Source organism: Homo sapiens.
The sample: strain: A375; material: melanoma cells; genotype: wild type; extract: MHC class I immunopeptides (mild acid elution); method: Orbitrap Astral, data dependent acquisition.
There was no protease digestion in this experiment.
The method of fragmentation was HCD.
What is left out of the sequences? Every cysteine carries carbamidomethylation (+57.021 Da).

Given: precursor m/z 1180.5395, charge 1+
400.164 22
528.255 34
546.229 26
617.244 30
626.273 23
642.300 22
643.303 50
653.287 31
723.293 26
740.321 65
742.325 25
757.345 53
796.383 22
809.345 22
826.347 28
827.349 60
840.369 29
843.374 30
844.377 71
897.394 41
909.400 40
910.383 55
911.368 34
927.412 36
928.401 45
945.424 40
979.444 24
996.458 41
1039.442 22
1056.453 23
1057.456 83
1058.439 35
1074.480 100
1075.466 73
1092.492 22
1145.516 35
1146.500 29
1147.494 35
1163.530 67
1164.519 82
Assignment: ANVGWNNSTFA
Probability correct: 0.90
Lower-ranked matches: none found
PTMs: none | Molecular formula: C52H73N15O17 | Calculated monoisotopic mass: 1179.5309 Da | Precursor mass error: +1.1 ppm | Bond coverage: 3 of 10 | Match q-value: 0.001 | Source protein: Macrophage migration inhibitory factor (MIF, P14174) | Position in protein: 105-115 | Species: Homo sapiens | Neutral mass: 1179.532 Da | Stretches of unproven order: A1-W5, N7-S8, T9-A11
Assigned peaks:
* 528.255 = b5
* 642.300 = b6
* 653.287 = y6
* 826.347 = b8-NH3
* 843.374 = b8
* 927.412 = b9-NH3
* 1074.480 = b10-NH3
* 1092.492 = y10-NH3
* 1163.530 = precursor-NH3